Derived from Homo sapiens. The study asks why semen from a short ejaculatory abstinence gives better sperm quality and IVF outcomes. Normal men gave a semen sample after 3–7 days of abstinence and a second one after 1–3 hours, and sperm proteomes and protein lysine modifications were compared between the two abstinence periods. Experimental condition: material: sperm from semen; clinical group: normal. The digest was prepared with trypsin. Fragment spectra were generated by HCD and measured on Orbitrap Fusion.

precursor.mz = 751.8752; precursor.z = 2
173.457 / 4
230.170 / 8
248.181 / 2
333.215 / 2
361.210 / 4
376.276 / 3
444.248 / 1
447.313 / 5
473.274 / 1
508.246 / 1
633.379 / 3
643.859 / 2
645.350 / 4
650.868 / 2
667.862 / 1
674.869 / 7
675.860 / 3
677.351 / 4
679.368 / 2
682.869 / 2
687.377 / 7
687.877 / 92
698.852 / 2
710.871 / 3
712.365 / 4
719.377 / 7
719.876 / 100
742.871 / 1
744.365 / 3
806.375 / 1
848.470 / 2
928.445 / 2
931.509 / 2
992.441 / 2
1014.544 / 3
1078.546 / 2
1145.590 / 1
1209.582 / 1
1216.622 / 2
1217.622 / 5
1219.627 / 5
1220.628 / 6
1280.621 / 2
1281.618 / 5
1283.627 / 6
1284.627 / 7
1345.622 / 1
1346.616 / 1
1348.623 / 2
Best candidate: [TMT6plex]-MM[Oxidation]M[Oxidation]QSGEAK[TMT6plex]
Confidence: high, 85%
Alternative assignments: [TMT6plex]-M[Oxidation]MM[Oxidation]QSGEAK[TMT6plex] (very low, 5%)
Same sequence; the site is what is uncertain.
Modifications: a TMT 6/10/11-plex tag on the N-terminus, oxidation on M2, oxidation on M3 and a TMT 6/10/11-plex tag on K9; Theoretical neutral mass: 1501.7345 Da; Precursor mass error: +0.9 ppm; Intensity explained: 40%; Cleavages seen: 6 of 8; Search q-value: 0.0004; Residues the ladder does not order: Q4-S5, G6-E7
Interpreted peaks (best match):
173.457 / 4 unknown
230.170 / 8 tag ion
248.181 / 2 unknown
333.215 / 2 a1
361.210 / 4 b1
376.276 / 3 y1
444.248 / 1 b2-CH4SO
447.313 / 5 y2
473.274 / 1 unknown
508.246 / 1 b2
633.379 / 3 y4
643.859 / 2 unknown
645.350 / 4 unknown
650.868 / 2 unknown
667.862 / 1 unknown
674.869 / 7 unknown
675.860 / 3 unknown
677.351 / 4 unknown
679.368 / 2 unknown
682.869 / 2 unknown
687.377 / 7 unknown
687.877 / 92 unknown
698.852 / 2 unknown
710.871 / 3 unknown
712.365 / 4 unknown
719.377 / 7 unknown
719.876 / 100 prec-CH4SO^2
742.871 / 1 prec-H2O^2
744.365 / 3 unknown
806.375 / 1 b5-CH4SO
848.470 / 2 y6
928.445 / 2 unknown
931.509 / 2 y7-CH4SO
992.441 / 2 b7-CH4SO
1014.544 / 3 unknown
1078.546 / 2 y8-CH4SO
1145.590 / 1 unknown
1209.582 / 1 unknown
1216.622 / 2 unknown
1217.622 / 5 unknown
1219.627 / 5 unknown
1220.628 / 6 unknown
1280.621 / 2 unknown
1281.618 / 5 unknown
1283.627 / 6 unknown
1284.627 / 7 unknown
1345.622 / 1 unknown
1346.616 / 1 unknown
1348.623 / 2 unknown